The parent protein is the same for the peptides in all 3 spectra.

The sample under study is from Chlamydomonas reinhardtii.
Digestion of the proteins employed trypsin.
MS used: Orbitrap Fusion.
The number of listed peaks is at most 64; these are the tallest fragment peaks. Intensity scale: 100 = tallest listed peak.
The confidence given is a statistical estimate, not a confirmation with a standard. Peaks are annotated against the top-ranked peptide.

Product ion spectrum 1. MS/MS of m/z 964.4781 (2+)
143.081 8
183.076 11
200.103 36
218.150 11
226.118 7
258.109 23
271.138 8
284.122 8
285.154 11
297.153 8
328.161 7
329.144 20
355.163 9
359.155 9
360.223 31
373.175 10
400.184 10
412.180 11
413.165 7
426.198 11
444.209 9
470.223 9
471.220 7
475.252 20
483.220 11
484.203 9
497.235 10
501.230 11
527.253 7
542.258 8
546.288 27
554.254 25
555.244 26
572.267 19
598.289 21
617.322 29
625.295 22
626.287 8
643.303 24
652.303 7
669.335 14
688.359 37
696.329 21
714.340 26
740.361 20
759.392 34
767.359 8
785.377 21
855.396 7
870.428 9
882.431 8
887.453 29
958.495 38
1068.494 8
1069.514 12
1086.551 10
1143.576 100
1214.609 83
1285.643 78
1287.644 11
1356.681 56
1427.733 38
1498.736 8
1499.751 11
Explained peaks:
mz,ion
218.150,y2+
360.223,y4+
475.252,y5+
546.288,y6+
617.322,y7+
688.359,y8+
759.392,y9+
887.453,y10+
958.495,y11+
1086.551,y12+
1143.576,y13+
1214.609,y14+
1285.643,y15+
1356.681,y16+
1427.733,y17+
1498.736,y18+
200.103,b2+
329.144,b3+
501.230,b5+
572.267,b6+
643.303,b7+
714.340,b8+
785.377,b9+
870.428,y10-NH3+
1069.514,y12-NH3+
183.076,b2-NH3+
412.180,b4-H2O+
413.165,b4-NH3+
483.220,b5-H2O+
484.203,b5-NH3+
554.254,b6-H2O+
555.244,b6-NH3+
625.295,b7-H2O+
696.329,b8-H2O+
767.359,b9-H2O+
143.081,internal AA
258.109,internal QE
271.138,internal AQA
285.154,internal AAAA
328.161,internal QAQ
359.155,internal QET
1499.751,y18+ iso1
Peptide: AQETAAAAAGQAQAAAADAAAK [near certain, 99%]

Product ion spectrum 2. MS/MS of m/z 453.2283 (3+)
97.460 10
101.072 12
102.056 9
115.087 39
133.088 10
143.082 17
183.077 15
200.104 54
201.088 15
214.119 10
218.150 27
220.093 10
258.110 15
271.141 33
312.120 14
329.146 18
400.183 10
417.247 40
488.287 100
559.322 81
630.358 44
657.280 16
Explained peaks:
mz,ion
218.150,y2+
417.247,y4+
488.287,y5+
559.322,y6+
630.358,y7+
200.104,b2+
329.146,b3+
400.183,b4+
657.280,b7+
183.077,b2-NH3+
312.120,b3-NH3+
115.087,internal AA-CO
143.082,internal AA
201.088,internal EA
214.119,internal AAA
258.110,internal QE
271.141,internal AAQ
101.072,imm(Q)
102.056,imm(E)
Peptide: AQEAAEGAAAAAQAK [near certain, 99%]

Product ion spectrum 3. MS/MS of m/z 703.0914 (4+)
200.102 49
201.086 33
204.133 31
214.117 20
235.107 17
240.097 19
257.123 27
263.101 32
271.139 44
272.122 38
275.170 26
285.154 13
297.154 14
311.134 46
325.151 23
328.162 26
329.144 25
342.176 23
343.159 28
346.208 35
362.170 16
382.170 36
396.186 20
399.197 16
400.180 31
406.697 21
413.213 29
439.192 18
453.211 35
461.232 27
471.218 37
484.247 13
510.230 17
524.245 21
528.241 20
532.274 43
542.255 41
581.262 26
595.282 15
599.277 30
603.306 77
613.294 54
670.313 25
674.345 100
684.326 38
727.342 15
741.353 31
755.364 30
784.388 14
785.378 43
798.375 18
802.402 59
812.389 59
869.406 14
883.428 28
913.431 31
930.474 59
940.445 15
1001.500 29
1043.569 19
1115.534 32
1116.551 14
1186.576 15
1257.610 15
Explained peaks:
mz,ion
204.133,y2+
275.170,y3+
346.208,y4+
461.232,y5+
532.274,y6+
603.306,y7+
674.345,y8+
802.402,y9+
930.474,y10+
1001.500,y11+
1115.534,y12+
1186.576,y13+
1257.610,y14+
272.122,b3+
343.159,b4+
471.218,b5+
542.255,b6+
613.294,b7+
684.326,b8+
755.364,b9+
812.389,b10+
883.428,b11+
784.388,y9-H2O+
785.378,y9-NH3+
913.431,y10-NH3+
325.151,b4-H2O+
453.211,b5-H2O+
524.245,b6-H2O+
595.282,b7-H2O+
200.102,internal AQ
201.086,internal AE
214.117,internal AAA
257.123,internal QQ
271.139,internal AQA
285.154,internal AAAA
311.134,internal EAQ-H2O
328.162,internal QAQ
329.144,internal EAQ
342.176,internal AQAA
399.197,internal QAQA
400.180,internal AEAQ
Peptide: AAEAQAAAAGAAEQAQAAAANAQQAAADAAGK [near certain, 99%]

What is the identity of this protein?
ADP-ribosylglycohydrolase (CHLRE_11g477950v5, A0A2K3D8I0).

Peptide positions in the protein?
AAEAQAAAAGAAEQAQAAAANAQQAAADAAGK (511-542), AQEAAEGAAAAAQAK (554-568), AQETAAAAAGQAQAAAADAAAK (830-851).

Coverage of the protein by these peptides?
69 of 1011 residues (7%).